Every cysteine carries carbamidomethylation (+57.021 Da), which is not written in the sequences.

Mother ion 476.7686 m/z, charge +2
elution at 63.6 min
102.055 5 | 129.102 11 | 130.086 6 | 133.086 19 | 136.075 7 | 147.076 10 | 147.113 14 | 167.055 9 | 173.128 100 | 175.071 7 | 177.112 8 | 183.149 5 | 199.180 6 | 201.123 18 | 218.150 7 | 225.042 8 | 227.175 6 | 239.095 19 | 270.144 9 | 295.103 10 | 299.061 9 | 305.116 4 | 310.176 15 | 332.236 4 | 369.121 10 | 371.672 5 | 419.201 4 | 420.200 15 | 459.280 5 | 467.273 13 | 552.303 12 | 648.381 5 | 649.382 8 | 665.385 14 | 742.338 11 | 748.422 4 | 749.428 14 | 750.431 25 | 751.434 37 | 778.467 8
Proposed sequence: SSLLLEYK, high
Calculated mass: 951.5277 Da
Bond coverage: 5 of 7
Observed mass: 951.523 Da
Order not shown by the fragments: L5-E6
Peaks accounted for: 102.055 (imm. E), 129.102 (y(1)-H2O), 130.086 (y(1)-NH3), 136.075 (imm. Y), 147.076 (a(2)), 147.113 (y(1)), 175.071 (b(2)), 270.144 (b(3)-H2O), 310.176 (y(2)), 552.303 (y(4)), 665.385 (y(5)), 778.467 (y(6))

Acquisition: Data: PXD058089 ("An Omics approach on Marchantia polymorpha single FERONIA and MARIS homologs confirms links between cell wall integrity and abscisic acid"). This one is from Marchantia polymorpha. Sample details: run type: fraction series; material: thallus with rhizoids; pooled conditions: Tak-1, Tak-2, Mpfer-1, Mpmri-1; extract: strong cation exchange fractionation; fraction: SCX fraction 6. The peptides come from proteins digested with trypsin. The instrument in this experiment was Q Exactive Plus; ions were fragmented by HCD.